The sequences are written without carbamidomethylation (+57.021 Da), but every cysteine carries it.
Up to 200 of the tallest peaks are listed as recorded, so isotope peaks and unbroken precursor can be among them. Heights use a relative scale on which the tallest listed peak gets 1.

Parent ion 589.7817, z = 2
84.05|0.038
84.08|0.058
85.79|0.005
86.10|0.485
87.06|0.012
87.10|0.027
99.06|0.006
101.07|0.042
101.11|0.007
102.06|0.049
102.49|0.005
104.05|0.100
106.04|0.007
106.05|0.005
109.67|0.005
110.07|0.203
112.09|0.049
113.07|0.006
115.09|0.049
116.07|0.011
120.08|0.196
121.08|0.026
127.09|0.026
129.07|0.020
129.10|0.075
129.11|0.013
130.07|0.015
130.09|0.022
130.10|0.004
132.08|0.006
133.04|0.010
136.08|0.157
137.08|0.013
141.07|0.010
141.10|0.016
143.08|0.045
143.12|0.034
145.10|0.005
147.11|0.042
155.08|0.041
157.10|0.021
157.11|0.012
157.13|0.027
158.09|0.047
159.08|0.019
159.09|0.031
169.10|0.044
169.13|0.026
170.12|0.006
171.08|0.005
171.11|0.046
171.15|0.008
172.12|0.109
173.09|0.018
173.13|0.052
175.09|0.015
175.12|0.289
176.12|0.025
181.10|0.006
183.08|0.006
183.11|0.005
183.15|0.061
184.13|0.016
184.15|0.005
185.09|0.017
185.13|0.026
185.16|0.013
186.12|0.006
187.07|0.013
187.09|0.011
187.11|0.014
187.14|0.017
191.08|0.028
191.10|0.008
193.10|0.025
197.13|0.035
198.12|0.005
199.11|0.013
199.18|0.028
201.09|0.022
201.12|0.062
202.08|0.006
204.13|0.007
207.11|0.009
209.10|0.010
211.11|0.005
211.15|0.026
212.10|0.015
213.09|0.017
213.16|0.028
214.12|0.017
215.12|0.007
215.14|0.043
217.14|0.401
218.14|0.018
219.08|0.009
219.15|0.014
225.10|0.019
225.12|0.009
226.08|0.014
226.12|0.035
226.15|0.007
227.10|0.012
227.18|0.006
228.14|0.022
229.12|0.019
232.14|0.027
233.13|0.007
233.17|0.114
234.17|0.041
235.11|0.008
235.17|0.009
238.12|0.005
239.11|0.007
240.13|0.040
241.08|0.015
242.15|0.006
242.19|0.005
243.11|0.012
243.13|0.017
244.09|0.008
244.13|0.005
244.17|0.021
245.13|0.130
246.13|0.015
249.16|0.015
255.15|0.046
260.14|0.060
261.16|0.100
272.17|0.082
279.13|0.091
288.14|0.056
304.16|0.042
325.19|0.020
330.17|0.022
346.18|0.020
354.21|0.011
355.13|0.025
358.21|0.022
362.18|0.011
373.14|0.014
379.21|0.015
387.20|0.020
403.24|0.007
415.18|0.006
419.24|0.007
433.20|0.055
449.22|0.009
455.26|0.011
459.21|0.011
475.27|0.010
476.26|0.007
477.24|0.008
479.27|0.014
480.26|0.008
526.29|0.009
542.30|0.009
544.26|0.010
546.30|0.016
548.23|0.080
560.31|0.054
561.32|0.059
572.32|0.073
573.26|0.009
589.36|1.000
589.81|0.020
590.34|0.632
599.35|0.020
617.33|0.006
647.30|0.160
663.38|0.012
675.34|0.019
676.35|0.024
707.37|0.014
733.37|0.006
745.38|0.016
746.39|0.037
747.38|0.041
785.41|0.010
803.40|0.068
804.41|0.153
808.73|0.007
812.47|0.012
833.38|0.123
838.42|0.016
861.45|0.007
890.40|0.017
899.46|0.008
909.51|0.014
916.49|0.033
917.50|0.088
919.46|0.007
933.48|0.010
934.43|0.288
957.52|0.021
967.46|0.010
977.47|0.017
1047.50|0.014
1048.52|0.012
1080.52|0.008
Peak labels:
* 175.12 = y1
* 304.16 = y2
* 433.20 = y3
* 548.23 = y4
* 647.30 = y5
* 833.38 = y6
* 934.43 = y7
* 245.13 = b2
* 346.18 = b3
* 157.11 = y1-H2O
* 158.09 = y1-NH3
* 459.21 = y7-NH3++
* 217.14 = a2
* 387.20 = internal TWV
* 84.05 = E-H2O immonium
* 86.10 = L/I immonium
* 102.06 = E immonium
* 104.05 = M immonium
* 112.09 = R-NH3 immonium
* 129.11 = R immonium
* 159.09 = W immonium
* 87.10 = L/I immonium isotope
* 176.12 = y1 isotope
* 218.14 = a2 isotope
Top hit: MITWVDEER (prob. 99%)
PTMs: none
Elemental formula: C51H79N13O17S
Mass error: +4.3 ppm
Matched intensity: 29%
Species: Streptomyces rimosus
Peptide ends: one end was not made by the enzyme
Residues whose order the peaks leave open: M1-I2

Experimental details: Taxonomy: Streptomyces rimosus subsp. rimosus. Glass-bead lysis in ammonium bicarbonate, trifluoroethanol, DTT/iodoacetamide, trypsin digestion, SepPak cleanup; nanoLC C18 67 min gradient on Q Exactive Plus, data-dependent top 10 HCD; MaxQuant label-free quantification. Experimental condition: material: cells. Proteins were subjected to digestion with trypsin. The software merged each recognised isotope cluster into one peak at charge 1.